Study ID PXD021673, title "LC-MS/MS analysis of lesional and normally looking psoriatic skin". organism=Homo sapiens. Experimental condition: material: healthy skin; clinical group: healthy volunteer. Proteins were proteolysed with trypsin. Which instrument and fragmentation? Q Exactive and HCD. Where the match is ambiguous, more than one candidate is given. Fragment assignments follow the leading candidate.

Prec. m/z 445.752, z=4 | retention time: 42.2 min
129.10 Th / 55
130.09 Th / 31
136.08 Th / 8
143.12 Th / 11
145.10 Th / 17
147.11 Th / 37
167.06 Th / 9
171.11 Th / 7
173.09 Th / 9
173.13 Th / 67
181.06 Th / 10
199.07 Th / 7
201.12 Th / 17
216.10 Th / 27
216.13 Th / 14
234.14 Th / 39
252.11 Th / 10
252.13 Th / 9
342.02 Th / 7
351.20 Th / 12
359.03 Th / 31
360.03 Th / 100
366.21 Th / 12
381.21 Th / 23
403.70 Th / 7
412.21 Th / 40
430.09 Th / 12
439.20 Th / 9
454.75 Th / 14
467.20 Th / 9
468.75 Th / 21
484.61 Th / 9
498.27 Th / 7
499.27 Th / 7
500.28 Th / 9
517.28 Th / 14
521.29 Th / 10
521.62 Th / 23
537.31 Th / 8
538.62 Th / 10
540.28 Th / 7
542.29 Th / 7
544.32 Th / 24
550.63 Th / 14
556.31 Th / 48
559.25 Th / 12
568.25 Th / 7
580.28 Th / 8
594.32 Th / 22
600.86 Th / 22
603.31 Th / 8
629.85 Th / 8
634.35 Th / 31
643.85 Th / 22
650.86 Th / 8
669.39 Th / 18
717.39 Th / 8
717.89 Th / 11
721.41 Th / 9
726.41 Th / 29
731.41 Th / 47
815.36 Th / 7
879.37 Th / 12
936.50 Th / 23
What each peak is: y1-18 at 129.10, y1-17 at 130.09, y1 at 147.11, a2 at 173.13, b2 at 201.12, SQ internal at 216.10, y2-18 at 216.13, y2 at 234.14, NH internal at 252.11, PPG internal at 252.13, PPGV internal at 351.20, y7^2+ at 366.21, y3 at 381.21, SQNH internal at 467.20, b8^2+ at 468.75, y13^3+ at 484.61, PPGVF internal at 498.27, y5 at 537.31, y10^2+ at 544.32, y15^3+ at 556.31, b5 at 580.28, y11^2+ at 600.86, y6 at 634.35, b12^2+ at 650.86, y12^2+ at 669.39, y13-17^2+ at 717.89, y13^2+ at 726.41, y7 at 731.41, b8 at 936.50
Proposed peptide: LSQNHISRIPPGVFSK
Certainty: 99%
Elemental formula: C80H130N24O22 | Monoisotopic mass: 1778.9792 Da | Intensity explained: 57% | Cleavages seen: 14 of 15 | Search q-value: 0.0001 | Measured neutral mass: 1778.979 Da | Order not shown by the fragments: S7-R8